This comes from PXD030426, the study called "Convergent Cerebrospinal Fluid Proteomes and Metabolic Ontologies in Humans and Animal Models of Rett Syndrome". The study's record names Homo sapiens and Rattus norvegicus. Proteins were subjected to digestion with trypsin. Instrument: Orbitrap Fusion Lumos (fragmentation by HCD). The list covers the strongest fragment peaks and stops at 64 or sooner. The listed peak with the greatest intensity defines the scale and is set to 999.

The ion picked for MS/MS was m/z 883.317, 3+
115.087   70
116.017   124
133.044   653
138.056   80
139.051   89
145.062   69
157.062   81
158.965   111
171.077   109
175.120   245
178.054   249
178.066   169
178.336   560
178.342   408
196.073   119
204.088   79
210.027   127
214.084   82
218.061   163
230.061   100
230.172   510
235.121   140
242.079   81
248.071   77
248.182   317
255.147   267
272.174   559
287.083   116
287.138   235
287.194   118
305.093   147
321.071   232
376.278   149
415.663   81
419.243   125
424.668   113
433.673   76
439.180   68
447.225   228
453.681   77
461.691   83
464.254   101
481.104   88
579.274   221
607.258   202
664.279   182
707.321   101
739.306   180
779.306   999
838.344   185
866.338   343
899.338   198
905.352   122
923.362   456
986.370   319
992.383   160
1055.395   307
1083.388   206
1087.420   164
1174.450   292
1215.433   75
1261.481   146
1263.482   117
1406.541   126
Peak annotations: {"y1 +R": 175.120, "y2 +P": 272.174, "y3 +F": 419.243, "y4 +C(cam)": 579.274, "y5 +C(cam)": 739.306, "y6 +C(cam)": 899.338, "y7 +S": 986.370, "y8 +T": 1087.420, "y9 +S": 1174.450, "y10 +S": 1261.481, "b1 +(tmt)-G": 287.194, "b2 +C(cam)": 447.225, "b3 +C(cam)": 607.258, "b4 +G": 664.279, "b5 +D": 779.306, "b6 +S": 866.338, "b7 +G": 923.362, "b8 +C(cam)": 1083.388, "y2-NH3": 255.147, "b7-H2O": 905.352, "a6": 838.344, "a8": 1055.395, "internal SG": 145.062, "internal C(cam)G": 218.061, "internal SC(cam)-H2O": 230.061, "internal SC(cam)": 248.071, "internal SGC(cam)-H2O": 287.083, "internal SGC(cam)": 305.093, "internal C(cam)C(cam)": 321.071, "internal C(cam)C(cam)C(cam)": 481.104, "Imm-C(cam)": 133.044, "whole tag": 230.172}
Leading candidate: (tmt)-GC(cam)C(cam)GDSGC(cam)C(cam)GSSSTSC(cam)C(cam)C(cam)FPR
ID confidence: 99%
Could also be: none
Chemical formula: C94[13C]4H155N32[15N]O39S7
Theoretical neutral mass: 2646.9309 Da
Share of listed intensity explained: 64%
Bond coverage: 18 of 20
From protein: Cysteine-rich C-terminal protein 1 (CRCT1, Q9UGL9)
Position in protein: 45-65
Organism: Homo sapiens
Precursor neutral mass: 2646.929 Da
Residues the ladder does not order: C9-S11